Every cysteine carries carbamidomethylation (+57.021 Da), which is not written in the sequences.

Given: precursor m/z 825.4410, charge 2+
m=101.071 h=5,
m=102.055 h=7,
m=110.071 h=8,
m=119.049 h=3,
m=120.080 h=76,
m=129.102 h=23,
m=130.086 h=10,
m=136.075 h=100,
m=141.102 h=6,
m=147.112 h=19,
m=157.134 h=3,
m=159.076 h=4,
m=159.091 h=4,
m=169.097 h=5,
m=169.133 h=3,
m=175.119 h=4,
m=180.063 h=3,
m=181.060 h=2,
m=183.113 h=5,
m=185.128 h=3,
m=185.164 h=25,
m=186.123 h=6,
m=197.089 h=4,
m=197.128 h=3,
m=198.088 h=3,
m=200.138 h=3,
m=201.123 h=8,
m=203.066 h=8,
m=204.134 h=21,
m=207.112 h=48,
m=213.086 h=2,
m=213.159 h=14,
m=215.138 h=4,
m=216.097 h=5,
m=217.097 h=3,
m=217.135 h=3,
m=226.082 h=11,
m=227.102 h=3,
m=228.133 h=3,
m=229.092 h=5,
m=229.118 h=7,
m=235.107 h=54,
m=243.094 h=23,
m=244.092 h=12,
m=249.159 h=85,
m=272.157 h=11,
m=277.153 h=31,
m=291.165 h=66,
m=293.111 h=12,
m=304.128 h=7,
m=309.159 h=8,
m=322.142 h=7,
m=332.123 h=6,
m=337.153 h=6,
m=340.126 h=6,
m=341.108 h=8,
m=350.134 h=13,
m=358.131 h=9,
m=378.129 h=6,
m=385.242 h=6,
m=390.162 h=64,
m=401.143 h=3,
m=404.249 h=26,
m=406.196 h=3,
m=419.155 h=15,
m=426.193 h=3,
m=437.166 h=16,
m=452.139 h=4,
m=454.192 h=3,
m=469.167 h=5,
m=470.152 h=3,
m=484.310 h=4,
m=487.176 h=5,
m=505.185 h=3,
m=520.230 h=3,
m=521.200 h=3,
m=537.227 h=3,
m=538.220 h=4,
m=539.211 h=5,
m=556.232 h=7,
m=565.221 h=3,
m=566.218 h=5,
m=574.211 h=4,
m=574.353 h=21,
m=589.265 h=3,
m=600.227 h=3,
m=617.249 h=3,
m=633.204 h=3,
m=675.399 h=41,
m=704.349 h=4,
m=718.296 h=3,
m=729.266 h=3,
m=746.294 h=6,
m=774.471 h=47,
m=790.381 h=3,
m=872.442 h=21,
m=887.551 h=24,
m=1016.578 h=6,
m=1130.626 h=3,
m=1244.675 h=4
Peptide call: LYENNEIVTGLISGK (prob. 0.50); else IYENNEIVTGLISGK (prob. 0.50)
Mass alone cannot separate the I and L versions.
Peak labels (first sequence): 147.112 = y1, 204.134 = y2, 291.165 = y3, 404.249 = y4, 574.353 = y6, 675.399 = y7, 774.471 = y8, 887.551 = y9, 1130.626 = y11, 1244.675 = y12, 277.153 = b2, 406.196 = b3, 129.102 = y1-18, 130.086 = y1-17, 186.123 = y2-18, 617.249 = b5-17, 746.294 = b6-17, 249.159 = a2, 159.076 = internal TG, 183.113 = internal VT-18, 185.164 = internal IV-28, 201.123 = internal VT, 213.159 = internal IV, 216.097 = internal EN-28, 226.082 = internal EN-18, 229.092 = internal NN, 244.092 = internal EN, 272.157 = internal TGL, 293.111 = internal YE, 340.126 = internal ENN-18, 358.131 = internal ENN, 385.242 = internal TGLI, 487.176 = internal ENNE, 521.200 = internal YENN, 102.055 = imm. E, 136.075 = imm. Y

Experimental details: Digest: trypsin. The mass spectrometer was Q Exactive. Fragment peaks have been charge-reduced to 1+ wherever their charge could be determined.